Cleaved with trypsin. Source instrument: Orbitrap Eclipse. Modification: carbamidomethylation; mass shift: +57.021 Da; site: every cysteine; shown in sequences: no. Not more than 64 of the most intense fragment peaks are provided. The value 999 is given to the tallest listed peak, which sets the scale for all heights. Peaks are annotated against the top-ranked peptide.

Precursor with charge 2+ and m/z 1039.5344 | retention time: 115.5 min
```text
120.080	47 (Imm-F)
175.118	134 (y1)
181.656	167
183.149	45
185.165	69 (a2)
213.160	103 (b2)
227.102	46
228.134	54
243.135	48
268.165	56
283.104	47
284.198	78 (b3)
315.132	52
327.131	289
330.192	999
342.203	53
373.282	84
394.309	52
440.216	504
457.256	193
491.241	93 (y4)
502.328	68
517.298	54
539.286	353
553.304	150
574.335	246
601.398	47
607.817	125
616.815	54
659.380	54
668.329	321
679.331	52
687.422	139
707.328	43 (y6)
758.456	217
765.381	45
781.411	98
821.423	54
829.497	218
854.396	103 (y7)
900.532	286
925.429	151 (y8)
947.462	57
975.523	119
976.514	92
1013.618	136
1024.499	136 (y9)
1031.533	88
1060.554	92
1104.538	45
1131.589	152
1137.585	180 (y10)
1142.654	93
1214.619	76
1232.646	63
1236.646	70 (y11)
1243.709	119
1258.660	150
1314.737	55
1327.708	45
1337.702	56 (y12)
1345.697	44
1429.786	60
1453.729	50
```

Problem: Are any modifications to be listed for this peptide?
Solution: No, there is none to report.

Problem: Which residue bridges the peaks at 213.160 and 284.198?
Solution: The gap is 71.038, which matches alanine (A), residue mass 71.037.

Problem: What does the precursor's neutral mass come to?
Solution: 2077.054 Da, from (m/z − 1.00728) × 2.

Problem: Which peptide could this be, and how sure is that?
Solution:
- LVAAGDVDTVIVAFTDMQGR | 99%
Looks chimeric with: AGVQPLHDELATIDSAADATELAAALGTLQR (3+), giving 574.34: y5 | 687.42: y6 | 758.46: y7 | 829.50: y8 | 900.53: y9 | 947.46: b9 | 1013.62: y10 | 1060.55: b10 | 1131.59: b11 | 1232.65: b12 | 1243.71: y12 | 1429.79: y14